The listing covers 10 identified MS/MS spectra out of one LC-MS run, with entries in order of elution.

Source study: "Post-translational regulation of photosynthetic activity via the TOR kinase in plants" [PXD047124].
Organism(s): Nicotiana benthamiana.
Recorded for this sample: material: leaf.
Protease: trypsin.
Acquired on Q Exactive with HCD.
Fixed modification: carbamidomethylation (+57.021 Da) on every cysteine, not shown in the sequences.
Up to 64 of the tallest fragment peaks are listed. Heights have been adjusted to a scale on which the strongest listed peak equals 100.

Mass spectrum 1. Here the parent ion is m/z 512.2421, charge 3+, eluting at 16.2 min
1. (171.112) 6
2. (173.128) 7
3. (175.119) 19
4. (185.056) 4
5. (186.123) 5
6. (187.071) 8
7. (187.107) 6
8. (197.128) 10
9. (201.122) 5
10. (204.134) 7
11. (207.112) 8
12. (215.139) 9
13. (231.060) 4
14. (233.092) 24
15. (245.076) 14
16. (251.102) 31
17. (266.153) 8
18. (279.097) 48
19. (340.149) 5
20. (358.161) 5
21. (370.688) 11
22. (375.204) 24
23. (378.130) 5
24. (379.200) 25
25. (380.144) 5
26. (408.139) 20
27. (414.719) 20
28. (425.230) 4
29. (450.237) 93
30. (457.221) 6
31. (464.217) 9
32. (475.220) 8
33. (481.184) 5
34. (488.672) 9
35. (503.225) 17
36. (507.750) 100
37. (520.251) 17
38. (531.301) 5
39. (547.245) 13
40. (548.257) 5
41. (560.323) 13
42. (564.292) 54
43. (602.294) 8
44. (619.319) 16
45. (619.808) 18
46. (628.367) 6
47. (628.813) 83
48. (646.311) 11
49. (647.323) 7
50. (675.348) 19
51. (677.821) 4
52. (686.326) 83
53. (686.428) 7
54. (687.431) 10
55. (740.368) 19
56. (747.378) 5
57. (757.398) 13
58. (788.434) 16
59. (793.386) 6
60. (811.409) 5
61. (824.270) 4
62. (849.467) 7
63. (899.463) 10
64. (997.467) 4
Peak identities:
  175.119 y1 +R
  531.301 y4 +ERA
  266.153 y4++
  757.398 y6 +PE
  379.200 y6++
  414.719 y7++ +A
  899.463 y8 +A
  450.237 y8++
  507.750 y9++ +D
  564.292 y10++ +I
  628.813 y11++ +E
  686.326 y12++ +D
  279.097 b2 +YD
  408.139 b3 +E
  740.368 y6-NH3
  370.688 y6-NH3++
  811.409 y7-NH3
  997.467 y9-NH3
  619.808 y11-H2O++
  251.102 a2
  380.144 a3
  187.071 internal-DA
  245.076 internal-DE
  340.149 internal-DEI-H2O
  358.161 internal-DEI
Hits:
1. YDEIDAAPEERAR - firm
Neutral mass: 1533.704 Da
Probably mixed in: DDFVEQDR (2+), giving b2 231.060, b3 378.130, y4 547.245, y5 646.311, y6 793.386

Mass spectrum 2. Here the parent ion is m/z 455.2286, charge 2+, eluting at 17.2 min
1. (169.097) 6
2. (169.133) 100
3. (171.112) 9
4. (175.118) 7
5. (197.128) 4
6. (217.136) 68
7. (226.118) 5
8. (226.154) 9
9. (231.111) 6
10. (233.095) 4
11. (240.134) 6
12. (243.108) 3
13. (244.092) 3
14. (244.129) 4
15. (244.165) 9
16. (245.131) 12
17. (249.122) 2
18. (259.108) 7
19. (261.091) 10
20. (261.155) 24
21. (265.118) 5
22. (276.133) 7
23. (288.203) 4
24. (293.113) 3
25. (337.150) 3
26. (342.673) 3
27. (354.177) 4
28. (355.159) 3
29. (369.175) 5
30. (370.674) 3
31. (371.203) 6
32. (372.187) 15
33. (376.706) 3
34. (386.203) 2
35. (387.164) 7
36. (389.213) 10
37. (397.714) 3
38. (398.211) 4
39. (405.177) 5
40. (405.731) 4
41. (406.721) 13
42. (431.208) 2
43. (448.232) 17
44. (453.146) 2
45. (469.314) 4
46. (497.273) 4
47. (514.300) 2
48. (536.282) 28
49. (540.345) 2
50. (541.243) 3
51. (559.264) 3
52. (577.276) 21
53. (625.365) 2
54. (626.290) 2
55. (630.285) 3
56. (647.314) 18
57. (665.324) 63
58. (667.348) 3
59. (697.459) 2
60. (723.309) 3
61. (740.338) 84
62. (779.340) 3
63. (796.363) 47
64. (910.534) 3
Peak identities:
  261.155 y2 +NK
  389.213 y3 +Q
  536.282 y4 +F
  665.324 y5 +E
  796.363 y6 +M
  245.131 b2 +LM
  244.129 y2-NH3
  371.203 y3-H2O
  372.187 y3-NH3
  647.314 y5-H2O
  779.340 y6-NH3
  217.136 a2
  387.164 internal-EFQ-H2O
  405.177 internal-EFQ
Hits:
1. LMEFQNK - firm
Neutral mass: 908.443 Da

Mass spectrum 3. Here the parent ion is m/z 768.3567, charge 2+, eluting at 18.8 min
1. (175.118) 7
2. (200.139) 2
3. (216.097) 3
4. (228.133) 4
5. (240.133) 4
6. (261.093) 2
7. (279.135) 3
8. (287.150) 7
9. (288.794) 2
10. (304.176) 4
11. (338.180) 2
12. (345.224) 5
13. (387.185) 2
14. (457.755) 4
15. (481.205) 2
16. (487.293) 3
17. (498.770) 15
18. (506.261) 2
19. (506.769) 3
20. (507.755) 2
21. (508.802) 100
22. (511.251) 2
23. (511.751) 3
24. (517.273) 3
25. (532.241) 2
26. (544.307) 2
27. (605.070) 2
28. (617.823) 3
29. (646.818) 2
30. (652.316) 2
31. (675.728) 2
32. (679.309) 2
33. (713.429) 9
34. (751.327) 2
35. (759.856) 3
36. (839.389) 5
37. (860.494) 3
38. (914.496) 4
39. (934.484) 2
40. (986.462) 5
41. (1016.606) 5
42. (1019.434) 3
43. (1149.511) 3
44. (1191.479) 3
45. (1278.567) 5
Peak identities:
  175.118 y1 +R
  338.180 y2 +Y
  839.389 y7
  986.462 y8 +F
  1149.511 y9 +Y
  1278.567 y10 +E
  387.185 b3 +EKE
  240.133 b2-H2O
  532.241 b4-H2O
  679.309 b5-H2O
Hits:
1. EKEYFSSTPEYR - good
Neutral mass: 1534.699 Da

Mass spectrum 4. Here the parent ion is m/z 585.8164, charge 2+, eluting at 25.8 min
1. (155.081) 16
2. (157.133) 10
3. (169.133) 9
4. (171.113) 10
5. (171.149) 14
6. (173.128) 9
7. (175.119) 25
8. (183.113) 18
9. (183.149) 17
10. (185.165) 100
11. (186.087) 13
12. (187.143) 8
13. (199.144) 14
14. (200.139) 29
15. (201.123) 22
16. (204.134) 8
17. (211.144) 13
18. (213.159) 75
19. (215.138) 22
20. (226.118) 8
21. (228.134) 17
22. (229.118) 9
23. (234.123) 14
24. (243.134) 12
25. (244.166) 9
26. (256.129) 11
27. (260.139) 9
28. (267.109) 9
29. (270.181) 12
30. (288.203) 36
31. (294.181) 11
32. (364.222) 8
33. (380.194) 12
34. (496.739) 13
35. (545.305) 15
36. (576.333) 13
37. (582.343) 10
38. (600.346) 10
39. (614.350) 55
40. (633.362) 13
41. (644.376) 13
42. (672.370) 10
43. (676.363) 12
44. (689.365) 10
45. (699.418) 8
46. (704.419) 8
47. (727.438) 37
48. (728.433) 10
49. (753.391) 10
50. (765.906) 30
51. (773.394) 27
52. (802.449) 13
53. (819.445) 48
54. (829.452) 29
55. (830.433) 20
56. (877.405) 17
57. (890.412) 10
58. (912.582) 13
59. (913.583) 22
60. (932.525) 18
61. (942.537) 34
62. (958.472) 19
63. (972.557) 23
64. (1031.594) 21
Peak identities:
  175.119 y1 +R
  773.394 y6
  958.472 y8 +AN
  213.159 b2 +VL
  753.391 b7-NH3
  185.165 a2
Hits:
1. VLANPFQEPR - good
Neutral mass: 1169.618 Da

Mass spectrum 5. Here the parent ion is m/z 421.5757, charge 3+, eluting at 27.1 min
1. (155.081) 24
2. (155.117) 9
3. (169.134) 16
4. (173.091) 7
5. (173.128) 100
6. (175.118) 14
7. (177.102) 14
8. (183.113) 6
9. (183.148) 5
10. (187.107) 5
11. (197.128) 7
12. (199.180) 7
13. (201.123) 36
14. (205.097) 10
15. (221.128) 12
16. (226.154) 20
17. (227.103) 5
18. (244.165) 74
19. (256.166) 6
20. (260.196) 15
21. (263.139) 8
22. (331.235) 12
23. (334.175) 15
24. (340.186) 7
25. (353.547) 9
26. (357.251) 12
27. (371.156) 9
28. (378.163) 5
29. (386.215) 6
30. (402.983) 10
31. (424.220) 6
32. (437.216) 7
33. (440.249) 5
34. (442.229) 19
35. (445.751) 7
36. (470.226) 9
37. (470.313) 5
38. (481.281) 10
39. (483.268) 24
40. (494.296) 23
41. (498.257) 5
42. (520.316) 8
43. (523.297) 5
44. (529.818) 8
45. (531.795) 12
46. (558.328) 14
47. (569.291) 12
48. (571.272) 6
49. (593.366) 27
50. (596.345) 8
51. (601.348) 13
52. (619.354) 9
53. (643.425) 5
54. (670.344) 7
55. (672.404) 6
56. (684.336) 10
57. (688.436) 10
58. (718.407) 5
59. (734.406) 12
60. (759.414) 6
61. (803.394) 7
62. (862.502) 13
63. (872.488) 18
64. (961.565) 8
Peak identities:
  244.165 y2 +PK
  357.251 y3 +L
  520.316 y4 +Y
  734.406 y6 +DV
  862.502 y7 +K
  961.565 y8 +V
  481.281 y8++
  529.818 y9++ +P
  353.547 y9+++
  558.328 y10++ +G
  205.097 b2 +FG
  226.154 y2-H2O
  177.102 a2
  378.163 internal-DVY
  440.249 internal-PVKD
Hits:
1. FGPVKDVYLPK - firm
Neutral mass: 1261.705 Da

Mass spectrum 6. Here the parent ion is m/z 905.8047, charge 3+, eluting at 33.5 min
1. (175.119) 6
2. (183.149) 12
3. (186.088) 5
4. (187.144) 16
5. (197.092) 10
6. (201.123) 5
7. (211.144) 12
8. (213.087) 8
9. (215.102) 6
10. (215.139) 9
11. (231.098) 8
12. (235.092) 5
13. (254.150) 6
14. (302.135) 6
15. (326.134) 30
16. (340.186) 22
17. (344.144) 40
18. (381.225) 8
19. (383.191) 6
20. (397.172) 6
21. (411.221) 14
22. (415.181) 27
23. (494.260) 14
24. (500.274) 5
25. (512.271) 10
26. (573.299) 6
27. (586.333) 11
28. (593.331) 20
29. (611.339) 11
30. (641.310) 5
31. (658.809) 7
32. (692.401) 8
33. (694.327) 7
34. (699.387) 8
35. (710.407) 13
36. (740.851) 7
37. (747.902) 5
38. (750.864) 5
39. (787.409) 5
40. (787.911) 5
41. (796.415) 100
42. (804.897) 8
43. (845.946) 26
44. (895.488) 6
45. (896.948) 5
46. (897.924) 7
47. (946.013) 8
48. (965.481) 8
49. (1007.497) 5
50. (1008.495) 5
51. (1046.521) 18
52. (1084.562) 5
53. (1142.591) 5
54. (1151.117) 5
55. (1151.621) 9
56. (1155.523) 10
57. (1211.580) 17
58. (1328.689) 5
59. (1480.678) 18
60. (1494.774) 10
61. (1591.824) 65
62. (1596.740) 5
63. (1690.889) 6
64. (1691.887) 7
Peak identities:
  381.225 y3 +PHK
  1494.774 y14
  1591.824 y15 +P
  796.415 y15++
  1690.889 y16 +V
  845.946 y16++
  895.488 y17++ +V
  946.013 y18++ +T
  1151.117 y22++
  215.102 b2 +[Acetyl]-AT
  344.144 b3 +E
  415.181 b4 +A
  787.409 y15-H2O++
  787.911 y15-NH3++
  1142.591 y22-NH3++
  197.092 b2-H2O
  326.134 b3-H2O
  397.172 b4-H2O
  1007.497 b10-H2O
  183.149 internal-PI-CO
  201.123 internal-TV
  211.144 internal-PI
  213.087 internal-TE-H2O
  231.098 internal-TE
  302.135 internal-TEA
  340.186 internal-PIE
  411.221 internal-EAPI
  512.271 internal-PIEAT
  611.339 internal-PIEATV
  1008.495 b10-H2O isotope
  1151.621 y22++ isotope
  1691.887 y16 isotope
Hits:
1. [Acetyl]-ATEAPIEATVVPPASAMETVAKQPHK - good
Neutral mass: 2714.392 Da

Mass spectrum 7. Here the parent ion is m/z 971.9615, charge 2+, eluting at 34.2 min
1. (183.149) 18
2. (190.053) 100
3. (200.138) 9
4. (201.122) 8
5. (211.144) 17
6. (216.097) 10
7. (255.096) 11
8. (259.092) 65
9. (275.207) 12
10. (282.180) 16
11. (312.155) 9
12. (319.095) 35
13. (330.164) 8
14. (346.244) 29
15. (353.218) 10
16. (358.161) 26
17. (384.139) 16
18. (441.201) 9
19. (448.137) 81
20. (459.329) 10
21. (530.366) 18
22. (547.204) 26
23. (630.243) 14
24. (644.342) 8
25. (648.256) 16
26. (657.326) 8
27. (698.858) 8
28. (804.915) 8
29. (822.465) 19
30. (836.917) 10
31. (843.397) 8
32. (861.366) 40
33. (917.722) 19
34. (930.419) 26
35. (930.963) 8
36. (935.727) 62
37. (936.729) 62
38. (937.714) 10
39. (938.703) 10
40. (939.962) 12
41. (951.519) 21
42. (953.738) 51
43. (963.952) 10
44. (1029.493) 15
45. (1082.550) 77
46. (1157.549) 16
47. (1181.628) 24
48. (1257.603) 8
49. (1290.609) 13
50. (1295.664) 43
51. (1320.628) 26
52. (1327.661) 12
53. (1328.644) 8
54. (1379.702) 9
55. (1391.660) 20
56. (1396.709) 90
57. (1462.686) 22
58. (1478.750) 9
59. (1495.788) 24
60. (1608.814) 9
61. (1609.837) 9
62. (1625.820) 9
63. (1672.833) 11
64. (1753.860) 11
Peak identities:
  275.207 y2 +KK
  346.244 y3 +A
  459.329 y4 +I
  530.366 y5 +A
  822.465 y7 +YE
  951.519 y8 +E
  1082.550 y9 +M
  1181.628 y10 +V
  1295.664 y11 +N
  1396.709 y12 +T
  698.858 y12++
  1495.788 y13 +V
  1753.860 y15 +EE
  190.053 b1 +[Acetyl]-M[Oxidation]
  319.095 b2 +E
  448.137 b3 +E
  547.204 b4 +V
  648.256 b5 +T
  861.366 b7 +NV
  1478.750 y13-NH3
  255.096 b2-CH4SO
  384.139 b3-CH4SO
  630.243 b5-H2O
  939.962 parent-CH4SO++
  200.138 internal-AK
  201.122 internal-VT
  216.097 internal-TN
  259.092 internal-EE
  312.155 internal-EVT-H2O
  330.164 internal-EVT
  358.161 internal-EEV
Hits:
1. [Acetyl]-M[Oxidation]EEVTNVMEYEAIAKK - firm
Neutral mass: 1941.908 Da

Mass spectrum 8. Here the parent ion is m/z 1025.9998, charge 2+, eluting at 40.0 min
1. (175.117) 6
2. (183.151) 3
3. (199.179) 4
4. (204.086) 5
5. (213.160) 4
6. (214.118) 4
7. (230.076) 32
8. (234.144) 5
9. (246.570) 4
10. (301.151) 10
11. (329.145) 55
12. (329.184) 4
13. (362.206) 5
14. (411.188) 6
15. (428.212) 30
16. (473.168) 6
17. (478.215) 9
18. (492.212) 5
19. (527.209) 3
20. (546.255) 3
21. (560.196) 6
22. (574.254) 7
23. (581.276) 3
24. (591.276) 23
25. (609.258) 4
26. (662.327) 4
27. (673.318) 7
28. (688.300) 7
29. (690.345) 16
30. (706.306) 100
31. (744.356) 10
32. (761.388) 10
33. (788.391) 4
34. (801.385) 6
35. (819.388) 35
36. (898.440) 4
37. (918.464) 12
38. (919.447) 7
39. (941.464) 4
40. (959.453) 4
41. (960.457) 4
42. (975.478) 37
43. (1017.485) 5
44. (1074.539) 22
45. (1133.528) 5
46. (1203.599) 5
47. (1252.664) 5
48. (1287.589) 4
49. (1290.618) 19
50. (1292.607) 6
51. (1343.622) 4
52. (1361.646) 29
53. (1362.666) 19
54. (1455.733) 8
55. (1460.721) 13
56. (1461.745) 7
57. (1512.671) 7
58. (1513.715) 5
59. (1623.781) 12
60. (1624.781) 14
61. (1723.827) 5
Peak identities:
  234.144 y2 +SK
  478.215 y4 +DE
  609.258 y5 +M
  706.306 y6 +P
  819.388 y7 +L
  918.464 y8 +V
  975.478 y9 +G
  1074.539 y10 +V
  1203.599 y11 +E
  1290.618 y12 +S
  1361.646 y13 +A
  1460.721 y14 +V
  1623.781 y15 +Y
  230.076 b2 +DN
  329.145 b3 +V
  428.212 b4 +V
  591.276 b5 +Y
  690.345 b6 +V
  761.388 b7 +A
  1133.528 b11
  688.300 y6-H2O
  801.385 y7-H2O
  411.188 b4-NH3
  574.254 b5-NH3
  673.318 b6-NH3
  744.356 b7-NH3
  959.453 b9-H2O
  301.151 a3
  1017.485 parent-NH3++
  213.160 internal-VL
  214.118 internal-NV
  362.206 internal-VVY
  473.168 internal-PMDE
  560.196 internal-PMDES
  960.457 b9-H2O isotope
  1624.781 y15 isotope
Hits:
1. DNVVYVASEVGVLPMDESK - firm
Neutral mass: 2049.985 Da

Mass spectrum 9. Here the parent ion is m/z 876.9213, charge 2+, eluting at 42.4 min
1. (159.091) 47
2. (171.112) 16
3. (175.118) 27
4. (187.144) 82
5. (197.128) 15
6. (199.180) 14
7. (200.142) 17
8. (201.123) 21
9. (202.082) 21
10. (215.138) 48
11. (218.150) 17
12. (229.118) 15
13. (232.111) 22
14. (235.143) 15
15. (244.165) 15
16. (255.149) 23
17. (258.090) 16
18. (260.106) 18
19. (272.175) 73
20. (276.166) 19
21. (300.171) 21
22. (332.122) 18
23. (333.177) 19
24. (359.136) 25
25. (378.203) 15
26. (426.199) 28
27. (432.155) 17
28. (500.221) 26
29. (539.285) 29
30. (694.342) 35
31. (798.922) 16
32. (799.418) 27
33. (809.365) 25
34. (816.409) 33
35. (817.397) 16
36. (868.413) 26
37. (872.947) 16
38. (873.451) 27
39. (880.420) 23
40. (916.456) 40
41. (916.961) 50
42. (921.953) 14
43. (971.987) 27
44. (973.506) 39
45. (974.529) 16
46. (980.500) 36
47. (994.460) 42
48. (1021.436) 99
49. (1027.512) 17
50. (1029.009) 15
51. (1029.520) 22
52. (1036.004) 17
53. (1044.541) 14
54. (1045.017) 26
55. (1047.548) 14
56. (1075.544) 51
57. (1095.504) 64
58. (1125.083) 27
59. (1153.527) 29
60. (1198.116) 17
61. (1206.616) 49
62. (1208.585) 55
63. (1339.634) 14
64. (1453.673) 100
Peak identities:
  175.118 y1 +R
  276.166 y2 +T
  694.342 y6
  880.420 y7 +W
  994.460 y8 +N
  1095.504 y9 +T
  1208.585 y10 +L
  1339.634 y11 +M
  1453.673 y13 +GG
  300.171 b2 +WL
  272.175 a2
  868.413 parent-NH3++
  159.091 imm W
Hits:
1. WLGGMLTNWSTTETR - firm
Neutral mass: 1751.828 Da

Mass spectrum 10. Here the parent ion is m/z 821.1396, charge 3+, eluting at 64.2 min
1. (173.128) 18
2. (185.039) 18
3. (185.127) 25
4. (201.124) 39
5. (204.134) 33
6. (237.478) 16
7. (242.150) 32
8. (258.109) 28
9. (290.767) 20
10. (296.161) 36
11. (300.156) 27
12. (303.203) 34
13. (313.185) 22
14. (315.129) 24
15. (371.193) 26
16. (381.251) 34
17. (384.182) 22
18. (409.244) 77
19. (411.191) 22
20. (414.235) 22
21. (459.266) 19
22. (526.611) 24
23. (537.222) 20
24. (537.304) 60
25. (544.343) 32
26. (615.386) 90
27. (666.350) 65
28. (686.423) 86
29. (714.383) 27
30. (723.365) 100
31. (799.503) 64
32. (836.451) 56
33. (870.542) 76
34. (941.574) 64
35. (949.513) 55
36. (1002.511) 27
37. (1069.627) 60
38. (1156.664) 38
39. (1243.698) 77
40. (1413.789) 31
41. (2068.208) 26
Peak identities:
  204.134 y2 +GK
  303.203 y3 +V
  544.343 y5 +IQ
  615.386 y6 +A
  686.423 y7 +A
  799.503 y8 +L
  870.542 y9 +A
  941.574 y10 +A
  1069.627 y12 +GA
  1156.664 y13 +S
  1243.698 y14 +S
  1413.789 y16 +GI
  296.161 b3 +[Gln->pyro-Glu]-QLA
  409.244 b4 +L
  537.304 b5 +Q
  666.350 b6 +E
  723.365 b7 +G
  836.451 b8 +L
  414.235 y4-NH3
  381.251 a4
  173.128 internal-IS-CO
  185.127 internal-LA
  201.124 internal-IS
  242.150 internal-LQ
  258.109 internal-QE
  300.156 internal-EGL
  313.185 internal-ALQ
  315.129 internal-QEG
  371.193 internal-LQE
Hits:
1. [Gln->pyro-Glu]-QLALQEGLLVGISSGAAALAAIQVGK - firm
Neutral mass: 2460.397 Da